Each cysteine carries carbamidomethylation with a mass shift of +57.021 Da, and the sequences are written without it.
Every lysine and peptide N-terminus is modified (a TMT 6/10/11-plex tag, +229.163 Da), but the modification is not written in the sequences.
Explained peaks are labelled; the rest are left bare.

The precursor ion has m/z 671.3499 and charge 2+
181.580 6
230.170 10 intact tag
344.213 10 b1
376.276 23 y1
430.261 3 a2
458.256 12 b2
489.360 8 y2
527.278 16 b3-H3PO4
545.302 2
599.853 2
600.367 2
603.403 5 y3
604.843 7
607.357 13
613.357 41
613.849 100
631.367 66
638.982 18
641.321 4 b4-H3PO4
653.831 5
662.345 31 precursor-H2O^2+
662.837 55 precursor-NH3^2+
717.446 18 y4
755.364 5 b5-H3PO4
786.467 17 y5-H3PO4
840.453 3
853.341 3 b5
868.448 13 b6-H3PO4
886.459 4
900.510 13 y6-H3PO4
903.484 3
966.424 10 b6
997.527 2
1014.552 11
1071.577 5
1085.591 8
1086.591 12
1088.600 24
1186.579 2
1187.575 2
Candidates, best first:
1. NNS[Phospho]NNLK [65%]
2. NNS[Phospho]NNIK [30%]
I/L variants: identical fragment masses.

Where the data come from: Material from Plasmodium falciparum 3D7 was analysed. The sample: strain: 3D7 DiCre PP7-HA:loxP; material: schizonts (saponin-lysed parasite pellet); medium: RPMI 1640 with Albumax II in human erythrocytes; extract: SMOAC phosphopeptide enrichment, basic reversed-phase fractionation; tmt channels: vehicle (DMSO) vs rapamycin-induced PP7 disruption, 5 each; fraction: fraction 4. Peptides were generated by digestion with trypsin. Instrument and fragmentation method: Orbitrap Eclipse, CID.